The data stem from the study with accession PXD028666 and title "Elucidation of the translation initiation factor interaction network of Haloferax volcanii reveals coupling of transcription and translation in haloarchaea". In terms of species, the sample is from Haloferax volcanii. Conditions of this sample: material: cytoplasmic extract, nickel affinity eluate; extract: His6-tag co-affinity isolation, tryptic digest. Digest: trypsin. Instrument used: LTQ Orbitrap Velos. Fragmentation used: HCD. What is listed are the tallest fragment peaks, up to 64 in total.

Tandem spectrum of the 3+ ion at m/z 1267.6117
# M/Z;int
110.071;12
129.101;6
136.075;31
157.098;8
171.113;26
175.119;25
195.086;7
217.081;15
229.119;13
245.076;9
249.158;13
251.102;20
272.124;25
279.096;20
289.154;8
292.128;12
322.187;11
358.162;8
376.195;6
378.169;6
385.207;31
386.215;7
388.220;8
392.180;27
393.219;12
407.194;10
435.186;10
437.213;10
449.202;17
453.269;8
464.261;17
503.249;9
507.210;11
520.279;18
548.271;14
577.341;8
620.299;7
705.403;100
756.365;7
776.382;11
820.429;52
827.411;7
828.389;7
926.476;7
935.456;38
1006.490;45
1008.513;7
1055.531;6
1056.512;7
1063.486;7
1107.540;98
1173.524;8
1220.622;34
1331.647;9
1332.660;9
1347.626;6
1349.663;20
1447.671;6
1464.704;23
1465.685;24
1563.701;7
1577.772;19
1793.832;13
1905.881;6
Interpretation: LGVDYIDLYQVHGLEYESELDEITADDGALAAFR
Match probability: 0.99
Modified residues: none
Formula: C170H254N40O59
Calculated monoisotopic mass: 3799.8105 Da
Order taken from the database: L1-G2, V3-D4, I6-D7, L8-E17, S18-E19, G28-A29
Marked peaks: 110.071 (immonium H) | 129.101 (internal GV-CO) | 136.075 (immonium Y) | 157.098 (internal GV) | 171.113 (b2) | 175.119 (y1) | 195.086 (internal HG) | 217.081 (internal ES) | 229.119 (internal ID) | 245.076 (internal DE) | 251.102 (internal DY-CO) | 272.124 (internal GVD) | 279.096 (internal DY) | 292.128 (internal YQ) | 322.187 (y2) | 358.162 (internal ELD) | 376.195 (y3-NH3) | 385.207 (b4) | 392.180 (internal DYI) | 393.219 (y3) | 435.186 (internal GVDY) | 437.213 (internal HGLE) | 464.261 (y4) | 507.210 (internal DYID) | 520.279 (a5) | 548.271 (b5) | 577.341 (y5) | 705.403 (y7) | 776.382 (b7) | 820.429 (y8) | 935.456 (y9) | 1006.490 (y10) | 1107.540 (y11) | 1220.622 (y12) | 1331.647 (y13-H2O) | 1332.660 (y13-H2O iso1) | 1347.626 (b23 2+) | 1349.663 (y13) | 1447.671 (y14-NH3) | 1464.704 (y14) | 1577.772 (y15) | 1793.832 (y17) | 1905.881 (y18-NH3)